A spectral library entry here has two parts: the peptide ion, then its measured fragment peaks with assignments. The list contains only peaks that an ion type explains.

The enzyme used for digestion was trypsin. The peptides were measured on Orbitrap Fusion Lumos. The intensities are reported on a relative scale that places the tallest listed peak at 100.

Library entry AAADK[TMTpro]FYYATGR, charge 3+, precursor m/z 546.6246
115.086 <22> "a2"
120.081 <20> "immonium F"
136.075 <31> "immonium Y"
143.081 <30> "b2"
207.112 <6> "int YA-CO"
215.113 <6> "y2-NH3"
232.141 <7> "y2"
235.107 <9> "int YA"
258.108 <10> "int AAD"
299.138 <6> "int YY-CO"
305.214 <29> "intact tag"
311.137 <8> "b4-H2O"
316.161 <10> "y3-NH3"
327.133 <6> "int YY"
329.145 <7> "b4"
333.188 <6> "y3"
404.224 <33> "y4"
548.334 <18> "int DK[TMTpro]"
567.287 <100> "y5"
580.375 <11> "int K[TMTpro]F"
619.373 <39> "int ADK[TMTpro]"
655.363 <14> "y8++"
690.412 <9> "int AADK[TMTpro]"
695.406 <3> "int DK[TMTpro]F"
712.877 <12> "y9++"
730.350 <67> "y6"
748.395 <15> "y10++"
761.447 <9> "b5"
766.438 <5> "int ADK[TMTpro]F"
877.417 <50> "y7"
Reliability: near certain

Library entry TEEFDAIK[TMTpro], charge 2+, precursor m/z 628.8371
203.102 <31> "a2"
231.097 <53> "b2"
259.092 <6> "int EE"
263.102 <6> "int FD"
305.215 <7> "intact tag"
334.139 <5> "int FDA"
342.127 <6> "b3-H2O"
360.139 <28> "b3"
374.134 <15> "int EFD-H2O"
392.145 <7> "int EFD"
451.320 <100> "y1"
521.186 <2> "int EEFD"
564.404 <54> "y2"
604.223 <3> "b5-H2O"
622.233 <2> "b5"
635.441 <37> "y3"
675.260 <3> "b6-H2O"
732.457 <1> "y4-H2O"
750.467 <35> "y4"
879.528 <1> "y5-H2O"
897.536 <15> "y5"
1008.565 <2> "y6-H2O"
1026.577 <5> "y6"
Reliability: near certain

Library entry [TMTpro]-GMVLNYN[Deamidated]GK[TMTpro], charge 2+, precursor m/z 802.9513
305.215 <10> "intact tag"
362.236 <15> "b1"
451.320 <13> "y1"
465.281 <10> "a2"
493.276 <47> "b2"
508.341 <100> "y2"
564.349 <12> "a3"
592.345 <48> "b3"
623.368 <47> "y3"
705.429 <39> "b4"
768.419 <2> "y4-H2O"
786.432 <27> "y4"
791.475 <3> "a5"
793.947 <4> "p-H2O++"
794.439 <16> "p-NH3++"
819.472 <39> "b5"
883.452 <4> "y5-NH3"
900.473 <25> "y5"
954.542 <9> "a6"
982.535 <24> "b6"
1013.557 <22> "y6"
1097.560 <44> "b7"
1112.627 <7> "y7"
1154.584 <7> "b8"
Reliability: near certain